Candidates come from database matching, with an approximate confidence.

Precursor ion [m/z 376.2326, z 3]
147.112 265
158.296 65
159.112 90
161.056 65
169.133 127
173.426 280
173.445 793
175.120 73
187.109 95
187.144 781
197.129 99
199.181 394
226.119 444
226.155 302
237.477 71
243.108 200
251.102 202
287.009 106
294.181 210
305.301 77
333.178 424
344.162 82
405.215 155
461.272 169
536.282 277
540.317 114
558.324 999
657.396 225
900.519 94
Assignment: IIGSVVPKGEK, probability 0.99
Modifications: none
Chemical formula: C51H91N13O15
Matched intensity: 37%
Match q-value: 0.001
From protein: Selenide, water dikinase (selD, Q182I1)
Neutral mass: 1125.676 Da
Residues the ladder does not order: G3-V5, G9-E10
Fragment ions:
y5: 558.32
y3: 333.18
a2: 199.18
y1: 147.11
y6: 657.40
y4: 461.27
y5-H2O: 540.32
y9: 900.52

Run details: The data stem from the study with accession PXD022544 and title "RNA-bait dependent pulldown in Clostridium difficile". This one is from Clostridioides difficile 630. Recorded for this sample: strain: 630; material: cell lysate; extract: RNA-bait pull-down eluate (streptavidin beads). The digest was prepared with trypsin. Recorded with HCD fragmentation (instrument: Orbitrap Fusion).